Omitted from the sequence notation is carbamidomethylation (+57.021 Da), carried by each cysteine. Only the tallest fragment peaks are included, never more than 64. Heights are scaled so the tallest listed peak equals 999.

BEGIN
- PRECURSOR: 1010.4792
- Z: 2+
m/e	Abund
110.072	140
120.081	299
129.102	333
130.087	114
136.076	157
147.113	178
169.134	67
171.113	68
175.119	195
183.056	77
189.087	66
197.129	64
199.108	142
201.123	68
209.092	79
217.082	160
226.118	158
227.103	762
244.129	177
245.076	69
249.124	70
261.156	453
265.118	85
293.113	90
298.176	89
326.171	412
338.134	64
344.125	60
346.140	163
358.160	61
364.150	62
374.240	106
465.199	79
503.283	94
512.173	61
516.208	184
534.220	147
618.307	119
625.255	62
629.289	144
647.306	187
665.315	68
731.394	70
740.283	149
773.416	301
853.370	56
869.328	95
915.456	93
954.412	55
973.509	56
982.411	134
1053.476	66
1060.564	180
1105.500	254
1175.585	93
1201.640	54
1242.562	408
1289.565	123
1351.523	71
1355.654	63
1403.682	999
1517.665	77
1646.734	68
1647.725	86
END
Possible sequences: {"DTFTSLIHGSDDIDEINK": "confident, 99%"}
Modifications: none; Monoisotopic mass: 2018.9433 Da; Bonds covered: 12 of 17; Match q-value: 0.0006; Species: Spodoptera frugiperda; Precursor neutral mass: 2018.944 Da
Annotation: H immonium = 110.072 | F immonium = 120.081 | y1-H2O = 129.102 | y1-NH3 = 130.087 | y1 = 147.113 | a2 = 189.087 | b2 = 217.082 | y2-NH3 = 244.129 | y2 = 261.156 | b3-H2O = 346.140 | internal IDE = 358.160 | b3 = 364.150 | y3 = 374.240 | b4 = 465.199 | y4 = 503.283 | b5-H2O = 534.220 | y5 = 618.307 | b6-H2O = 647.306 | b6 = 665.315 | y6 = 731.394 | b8 = 915.456 | y10 = 1105.500 | y11 = 1242.562 | b12 = 1289.565 | y12 = 1355.654 | b14 = 1517.665

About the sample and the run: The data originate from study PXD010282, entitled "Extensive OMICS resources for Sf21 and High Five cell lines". Species listed for the study: Spodoptera frugiperda and Trichoplusia ni. Sample details: strain: Sf21; material: cells; extract: tryptic peptides, high pH reversed-phase prefractionated; method: MaxQuant Andromeda peak list, HCD FTMS. Digestion: trypsin. Fragment peaks have been charge-reduced to 1+ wherever their charge could be determined.